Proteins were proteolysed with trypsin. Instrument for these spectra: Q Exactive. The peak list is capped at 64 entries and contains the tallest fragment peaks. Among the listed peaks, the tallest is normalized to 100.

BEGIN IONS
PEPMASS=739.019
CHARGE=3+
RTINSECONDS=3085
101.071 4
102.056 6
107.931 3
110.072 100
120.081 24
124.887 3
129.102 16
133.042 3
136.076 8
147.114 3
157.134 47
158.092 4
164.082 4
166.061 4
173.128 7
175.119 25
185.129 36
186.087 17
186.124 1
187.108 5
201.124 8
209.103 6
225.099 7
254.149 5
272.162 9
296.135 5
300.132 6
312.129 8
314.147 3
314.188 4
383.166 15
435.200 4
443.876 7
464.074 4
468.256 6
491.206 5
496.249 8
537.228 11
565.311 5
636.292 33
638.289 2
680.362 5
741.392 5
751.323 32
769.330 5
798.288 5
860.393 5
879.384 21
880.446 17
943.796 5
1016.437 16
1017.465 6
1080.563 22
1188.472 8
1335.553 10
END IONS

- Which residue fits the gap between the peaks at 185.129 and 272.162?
  It works out to 87.033, which fits serine (S) (residue mass 87.032).

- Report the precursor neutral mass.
  Taking the proton mass 1.00728 off the m/z and then multiplying by 3 gives 2214.035 Da.

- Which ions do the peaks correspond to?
  - immonium Q, 101.071
- immonium H, 110.072
- immonium F, 120.081
- immonium C(cam), 133.042
- a2, 157.134
- y1-17, 158.092
- int LS-28, 173.128
- y1, 175.119
- b2, 185.129
- int LS, 201.124
- int HA, 209.103
- int SH, 225.099
- b3-18, 254.149
- b3, 272.162
- int SHA, 296.135
- int SSH, 312.129
- int SSHA, 383.166
- a5, 468.256
- b5, 496.249
- y4, 537.228
- y5, 636.292
- b7, 680.362
- y6, 751.323
- y15^2, 860.393
- y7, 879.384
- y8, 1016.437
- y10, 1188.472
- y11, 1335.553

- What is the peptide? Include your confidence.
  ALSSHALSIFGDHQDVMAC[Carbamidomethyl]R (99%)

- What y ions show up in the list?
  y1, y4, y5, y6, y7, y8, y10, y11 and y15.